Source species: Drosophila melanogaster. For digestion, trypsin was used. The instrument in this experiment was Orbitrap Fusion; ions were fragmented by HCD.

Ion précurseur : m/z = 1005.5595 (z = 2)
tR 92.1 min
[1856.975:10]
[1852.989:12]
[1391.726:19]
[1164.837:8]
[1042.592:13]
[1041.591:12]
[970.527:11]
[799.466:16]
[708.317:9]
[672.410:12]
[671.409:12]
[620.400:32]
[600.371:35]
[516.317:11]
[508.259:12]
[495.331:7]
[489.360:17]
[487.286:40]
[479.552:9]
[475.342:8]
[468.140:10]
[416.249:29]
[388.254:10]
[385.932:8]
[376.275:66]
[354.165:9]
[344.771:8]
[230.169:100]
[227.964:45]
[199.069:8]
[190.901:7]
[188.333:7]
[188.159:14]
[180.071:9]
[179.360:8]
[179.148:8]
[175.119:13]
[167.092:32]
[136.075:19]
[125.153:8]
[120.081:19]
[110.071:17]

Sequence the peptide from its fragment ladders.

The precursor appears at m/z 1005.5595 with charge 2+; its neutral mass is 2009.104 Da.

Reading the y ions from the C-terminus, with water plus a proton (19.018) as the start:
y1 376.275: +357.257 = K(+229.16)
y2 489.360: +113.085 = L/I
y3 620.400: +131.040 = M
MH+ exceeds the last y ion by 1389.71, corresponding to a gap, not read here

Start at 1.007 (a proton) and follow the b series from the N-terminus:
b1 416.249: +415.242 = W with the terminal +229.16
b2 487.286: +71.037 = A
b3 600.371: +113.085 = L/I
b4 671.409: +71.038 = A
b5 799.466: +128.057 = Q
b7 1041.591: +242.125 = possibly E + L/I (order not shown)

From b 1041.591, y 620.400 and the neutral mass: 349.13 = possibly W + Y (order not shown)

These singly charged ions give only part of the sequence: (tmt)-WALAQ[242.125][349.13]MLK(tmt). Read L as L or I.

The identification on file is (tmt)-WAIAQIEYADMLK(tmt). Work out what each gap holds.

IE accounts for the 242.125 gap (calc. 242.127).
YAD accounts for the 349.13 gap (calc. 349.127).
Total: 2009.106 Da calculated, 2009.104 Da from the precursor.

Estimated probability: 0.99
Peak labels:
whole tag 230.169
y1 376.275
b2 487.286
b3 600.371
y3 620.400
b1 416.249
Y immonium 136.075
y2 489.360
b5 799.466
b7 isotope 1042.592
b7 1041.591
b4 671.409
a1 388.254